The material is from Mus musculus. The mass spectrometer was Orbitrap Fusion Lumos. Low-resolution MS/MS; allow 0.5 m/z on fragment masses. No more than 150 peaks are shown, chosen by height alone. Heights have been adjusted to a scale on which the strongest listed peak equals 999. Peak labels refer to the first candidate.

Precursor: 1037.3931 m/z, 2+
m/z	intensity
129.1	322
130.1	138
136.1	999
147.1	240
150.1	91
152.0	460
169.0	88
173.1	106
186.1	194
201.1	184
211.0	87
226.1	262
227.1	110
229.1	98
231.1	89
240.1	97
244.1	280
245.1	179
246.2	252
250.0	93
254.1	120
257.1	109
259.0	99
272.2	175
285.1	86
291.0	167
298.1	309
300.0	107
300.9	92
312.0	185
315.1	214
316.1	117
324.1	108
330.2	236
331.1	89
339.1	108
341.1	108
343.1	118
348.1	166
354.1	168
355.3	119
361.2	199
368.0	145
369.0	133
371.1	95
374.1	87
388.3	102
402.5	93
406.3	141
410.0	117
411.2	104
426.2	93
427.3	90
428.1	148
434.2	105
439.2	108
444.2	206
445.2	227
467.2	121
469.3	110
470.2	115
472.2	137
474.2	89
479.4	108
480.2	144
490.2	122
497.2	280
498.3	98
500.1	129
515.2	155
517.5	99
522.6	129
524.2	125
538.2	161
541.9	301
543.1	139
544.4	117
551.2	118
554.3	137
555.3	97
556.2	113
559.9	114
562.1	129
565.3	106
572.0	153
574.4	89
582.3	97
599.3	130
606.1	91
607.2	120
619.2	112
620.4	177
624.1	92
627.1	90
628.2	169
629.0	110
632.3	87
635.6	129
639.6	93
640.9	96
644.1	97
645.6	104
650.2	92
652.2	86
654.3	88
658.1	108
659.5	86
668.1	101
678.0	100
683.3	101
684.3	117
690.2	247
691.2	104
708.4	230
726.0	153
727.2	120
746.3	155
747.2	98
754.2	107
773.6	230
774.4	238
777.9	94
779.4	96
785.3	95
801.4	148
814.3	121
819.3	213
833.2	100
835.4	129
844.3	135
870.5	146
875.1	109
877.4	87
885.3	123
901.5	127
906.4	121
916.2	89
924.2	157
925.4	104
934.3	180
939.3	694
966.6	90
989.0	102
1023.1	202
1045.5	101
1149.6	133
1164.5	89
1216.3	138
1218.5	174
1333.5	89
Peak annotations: 129.1 y1-H2O; 244.1 a3; 497.2 b5-H2O; 246.2 y2; 690.2 y6; 147.1 y1; 819.3 y7; 361.2 y3; 201.1 b2; 934.3 y8; 272.2 b3; 1218.5 y11-H3PO4; 515.2 b5; 1149.6 y10; 490.2 y4; 254.1 b3-H2O; 619.2 y5; 173.1 a2; 691.2 y6 M+1; 498.3 b5-H2O M+1; 1333.5 y12-H3PO4
Sequence: EAANEAGDS(ph)SQDEAEEDVK, probability 0.80; EAANEAGDSS(ph)QDEAEEDVK, probability 0.20
Localization is not certain.
Source protein: DNA-directed RNA polymerase III subunit RPC5 (Polr3e, Q9CZT4) | Residues: 153-171 | Protein's organism: Mus musculus